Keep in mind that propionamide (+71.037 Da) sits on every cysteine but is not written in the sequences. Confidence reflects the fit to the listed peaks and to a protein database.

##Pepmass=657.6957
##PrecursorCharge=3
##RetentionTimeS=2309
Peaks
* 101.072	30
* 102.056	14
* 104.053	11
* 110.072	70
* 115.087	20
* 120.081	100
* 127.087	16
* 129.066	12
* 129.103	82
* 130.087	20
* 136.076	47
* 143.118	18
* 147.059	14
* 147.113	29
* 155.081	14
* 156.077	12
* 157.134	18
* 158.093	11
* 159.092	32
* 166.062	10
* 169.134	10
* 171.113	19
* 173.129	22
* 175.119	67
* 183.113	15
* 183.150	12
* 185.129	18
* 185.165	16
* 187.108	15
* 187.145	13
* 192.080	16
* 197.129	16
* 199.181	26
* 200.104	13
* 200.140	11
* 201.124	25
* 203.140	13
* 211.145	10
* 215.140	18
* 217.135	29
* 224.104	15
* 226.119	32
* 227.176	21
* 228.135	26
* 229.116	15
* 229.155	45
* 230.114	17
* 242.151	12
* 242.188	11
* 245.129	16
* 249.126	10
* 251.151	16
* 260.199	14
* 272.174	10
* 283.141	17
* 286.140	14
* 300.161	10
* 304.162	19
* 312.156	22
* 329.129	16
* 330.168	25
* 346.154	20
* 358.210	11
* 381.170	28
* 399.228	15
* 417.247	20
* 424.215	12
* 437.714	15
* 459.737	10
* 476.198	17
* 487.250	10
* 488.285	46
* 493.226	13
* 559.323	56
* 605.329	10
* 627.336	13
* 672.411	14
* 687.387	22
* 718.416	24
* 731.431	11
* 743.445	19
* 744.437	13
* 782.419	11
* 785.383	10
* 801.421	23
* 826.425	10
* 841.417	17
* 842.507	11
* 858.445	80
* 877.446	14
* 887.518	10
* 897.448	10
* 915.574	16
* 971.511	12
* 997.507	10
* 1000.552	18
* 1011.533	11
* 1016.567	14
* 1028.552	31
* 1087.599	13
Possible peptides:
1. IKLDFTPQGLGNQAAIER, probability 0.99
PTMs: none | Chemical formula: C87H143N25O27 | Monoisotopic mass: 1970.0585 Da | Mass error: +3.4 ppm | Matched intensity: 32% | Bond coverage: 12 of 17 | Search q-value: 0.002 | Stretches of unproven order: I1-K2, L3-T6, P7-Q8
Fragment matches:
| m/z | ion |
|---|---|
| 175.119 | y_1 |
| 304.162 | y_2 |
| 417.247 | y_3 |
| 488.285 | y_4 |
| 559.323 | y_5 |
| 687.387 | y_6 |
| 801.421 | y_7 |
| 858.445 | y_8 |
| 1028.552 | y_10 |
| 627.336 | y_12^2 |
| 242.188 | b_2 |
| 718.416 | b_6 |
| 1000.552 | b_9 |
| 158.093 | y_1-17 |
| 841.417 | y_8-17 |
| 1011.533 | y_10-17 |
| 169.134 | b_3-18^2 |
| 228.135 | internal-GLG |
| 283.141 | internal-PQG |
| 101.072 | Imm-Q |
| 102.056 | Imm-E |
| 120.081 | Imm-F |

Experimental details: Digestion was done with trypsin. Run on Q Exactive.